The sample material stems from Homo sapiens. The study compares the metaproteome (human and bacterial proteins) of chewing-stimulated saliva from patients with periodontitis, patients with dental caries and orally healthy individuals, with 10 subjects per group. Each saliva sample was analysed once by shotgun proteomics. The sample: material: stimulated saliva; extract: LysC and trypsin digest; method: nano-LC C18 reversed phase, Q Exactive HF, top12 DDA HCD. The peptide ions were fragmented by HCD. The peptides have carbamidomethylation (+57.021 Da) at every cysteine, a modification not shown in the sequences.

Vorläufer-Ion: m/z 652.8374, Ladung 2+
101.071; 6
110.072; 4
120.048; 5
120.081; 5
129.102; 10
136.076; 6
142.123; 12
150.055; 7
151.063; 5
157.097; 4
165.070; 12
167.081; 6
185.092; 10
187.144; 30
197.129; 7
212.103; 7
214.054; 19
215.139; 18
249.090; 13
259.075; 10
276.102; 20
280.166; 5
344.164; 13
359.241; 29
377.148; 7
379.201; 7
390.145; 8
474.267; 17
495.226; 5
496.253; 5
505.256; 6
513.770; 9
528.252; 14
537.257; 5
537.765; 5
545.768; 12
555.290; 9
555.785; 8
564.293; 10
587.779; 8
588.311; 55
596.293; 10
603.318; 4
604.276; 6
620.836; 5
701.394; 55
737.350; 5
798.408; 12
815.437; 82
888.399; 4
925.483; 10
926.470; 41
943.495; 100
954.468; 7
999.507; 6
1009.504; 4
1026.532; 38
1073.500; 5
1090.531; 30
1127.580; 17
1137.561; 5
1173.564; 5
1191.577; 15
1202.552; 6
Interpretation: LTM[Oxidation]QNLNDRLA
Confidence in the match: 0.50
Not ruled out: ITM[Oxidation]QNLNDRLA (0.50)
Observed mass: 1303.660 Da
Annotation under the best match:
  101.071 Q immonium
  187.144 a2
  197.129 b2-H2O
  215.139 b2
  249.090 internal TM[Oxidation]
  276.102 internal M[Oxidation]Q
  344.164 b3-H2O
  359.241 y3
  377.148 internal TM[Oxidation]Q
  390.145 internal M[Oxidation]QN
  474.267 y4
  513.770 y9-CH4SO^2
  537.257 y9-NH3^2
  545.768 y9^2
  564.293 y10-CH4SO^2
  587.779 y10-NH3^2
  588.311 y5
  596.293 y10^2
  604.276 b5
  620.836 parent-CH4SO^2
  701.394 y6
  798.408 y7-NH3
  815.437 y7
  925.483 y8-H2O
  926.470 y8-NH3
  943.495 y8
  1026.532 y9-CH4SO
  1073.500 y9-NH3
  1090.531 y9
  1127.580 y10-CH4SO
  1173.564 y10-H2O
  1191.577 y10